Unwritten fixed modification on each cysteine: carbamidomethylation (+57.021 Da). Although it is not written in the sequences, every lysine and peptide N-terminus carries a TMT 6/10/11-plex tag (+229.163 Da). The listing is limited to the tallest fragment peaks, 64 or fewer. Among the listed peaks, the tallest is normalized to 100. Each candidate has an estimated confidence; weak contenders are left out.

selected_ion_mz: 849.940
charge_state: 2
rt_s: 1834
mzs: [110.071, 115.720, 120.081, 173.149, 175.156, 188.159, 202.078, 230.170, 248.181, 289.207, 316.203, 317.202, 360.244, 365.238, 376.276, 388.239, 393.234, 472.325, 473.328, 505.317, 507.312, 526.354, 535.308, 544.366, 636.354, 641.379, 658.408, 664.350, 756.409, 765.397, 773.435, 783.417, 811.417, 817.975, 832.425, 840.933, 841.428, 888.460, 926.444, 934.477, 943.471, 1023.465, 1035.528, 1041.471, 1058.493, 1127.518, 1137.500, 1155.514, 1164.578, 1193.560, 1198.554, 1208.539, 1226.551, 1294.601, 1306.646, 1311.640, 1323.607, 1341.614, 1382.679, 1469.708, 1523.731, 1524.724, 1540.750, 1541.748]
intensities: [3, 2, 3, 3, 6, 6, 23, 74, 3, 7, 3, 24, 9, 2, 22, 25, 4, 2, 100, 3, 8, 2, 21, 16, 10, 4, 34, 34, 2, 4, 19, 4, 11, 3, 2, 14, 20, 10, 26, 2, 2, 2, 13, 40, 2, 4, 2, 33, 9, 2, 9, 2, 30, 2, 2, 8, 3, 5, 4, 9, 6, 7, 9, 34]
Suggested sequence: YIGSDENWEK (90%)
PTMs: only the fixed ones | Theoretical neutral mass: 1697.8666 Da | Protein match: Threonine--tRNA ligase (thrS, A0A1Z3W040) | Residues: 432-441 | Measured neutral mass: 1697.865 Da | Order not fixed by the main ion series: G3-D5, E6-W8
Annotated peaks: y1+ = 376.276 | y2+ = 505.317 | y5+ = 934.477 | y8+ = 1193.560 | y9+ = 1306.646 | b1+ = 393.234 | b5+ = 765.397 | b9+ = 1323.607 | a1+ = 365.238 | parent-H2O++ = 840.933 | parent-NH3++ = 841.428 | cleaved tag = 230.170

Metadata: Species sampled: Chryseobacterium sp. P567. Sample details: strain: WX1; material: cells; time: 24 h; medium: doxycycline degradation medium. Protease for the digest: trypsin. MS/MS on Orbitrap Exploris 480, fragmentation by HCD.